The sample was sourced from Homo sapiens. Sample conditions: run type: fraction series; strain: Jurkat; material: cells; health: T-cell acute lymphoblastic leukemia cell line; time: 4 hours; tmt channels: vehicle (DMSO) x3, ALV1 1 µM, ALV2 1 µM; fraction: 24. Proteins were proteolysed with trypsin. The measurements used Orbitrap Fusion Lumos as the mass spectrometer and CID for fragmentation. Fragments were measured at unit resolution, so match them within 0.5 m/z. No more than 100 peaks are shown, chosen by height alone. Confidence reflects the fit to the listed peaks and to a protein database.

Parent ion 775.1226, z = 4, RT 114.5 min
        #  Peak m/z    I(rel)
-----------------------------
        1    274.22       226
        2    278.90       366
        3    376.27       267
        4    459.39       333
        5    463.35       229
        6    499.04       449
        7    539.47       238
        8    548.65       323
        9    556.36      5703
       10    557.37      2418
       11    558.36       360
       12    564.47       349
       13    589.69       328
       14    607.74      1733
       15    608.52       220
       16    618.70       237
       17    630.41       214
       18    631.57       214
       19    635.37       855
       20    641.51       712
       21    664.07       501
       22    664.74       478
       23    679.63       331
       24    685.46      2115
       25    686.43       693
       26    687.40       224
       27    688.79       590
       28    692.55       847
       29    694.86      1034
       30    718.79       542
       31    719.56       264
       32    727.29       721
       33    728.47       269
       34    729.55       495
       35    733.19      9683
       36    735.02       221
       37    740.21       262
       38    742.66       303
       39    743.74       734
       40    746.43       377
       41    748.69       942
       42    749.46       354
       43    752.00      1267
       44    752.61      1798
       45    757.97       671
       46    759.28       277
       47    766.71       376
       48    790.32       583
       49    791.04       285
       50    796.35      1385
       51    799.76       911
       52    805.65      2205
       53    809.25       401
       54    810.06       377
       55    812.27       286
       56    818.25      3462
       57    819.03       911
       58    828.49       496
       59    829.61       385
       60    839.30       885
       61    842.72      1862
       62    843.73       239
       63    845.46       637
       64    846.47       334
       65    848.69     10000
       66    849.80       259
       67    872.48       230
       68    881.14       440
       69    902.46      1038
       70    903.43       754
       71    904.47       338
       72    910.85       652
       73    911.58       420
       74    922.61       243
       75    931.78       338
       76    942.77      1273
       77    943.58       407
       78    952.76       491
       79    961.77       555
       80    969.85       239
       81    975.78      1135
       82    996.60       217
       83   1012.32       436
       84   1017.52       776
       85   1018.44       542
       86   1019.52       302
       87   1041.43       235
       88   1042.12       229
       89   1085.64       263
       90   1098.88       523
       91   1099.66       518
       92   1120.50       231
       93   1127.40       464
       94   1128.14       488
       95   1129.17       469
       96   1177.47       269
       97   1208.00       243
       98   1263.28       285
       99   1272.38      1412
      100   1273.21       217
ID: [TMT6plex]-IGETVLSFHIHPGSDTC[Carbamidomethyl]DGC[Carbamidomethyl]EPGQVR
Posterior probability: 99%
Modifications: a TMT 6/10/11-plex tag on the N-terminus, carbamidomethylation on C17 and carbamidomethylation on C20 | Formula: C128[13C]4H206N37[15N]O44S2 | Mass error: +0.5 ppm | Bond coverage: 12 of 25 | Protein: Angiogenic factor with G patch and FHA domains 1 (AGGF1, Q8N302) | Location: 507-532 | Precursor neutral mass: 3096.461 Da | Order taken from the database: I1-T4, S7-H11, P12-T16, G23-Q24, V25-R26
Peak annotations: 274.22 -> y2 | 459.39 -> y4 | 556.36 -> y5 | 685.46 -> y6 | 845.46 -> y7 | 902.46 -> y8 | 1017.52 -> y9 | 1177.47 -> y10 | 818.25 -> y15^2+ | 630.41 -> b4 | 729.55 -> b5 | 842.72 -> b6 | 752.00 -> b19^3+ | 911.58 -> b7-H2O | 607.74 -> b15^3+ or b9^2+ | 557.37 -> y5 13C | 686.43 -> y6 13C | 843.73 -> b6 13C | 846.47 -> y7 13C | 903.43 -> y8 13C | 1018.44 -> y9 13C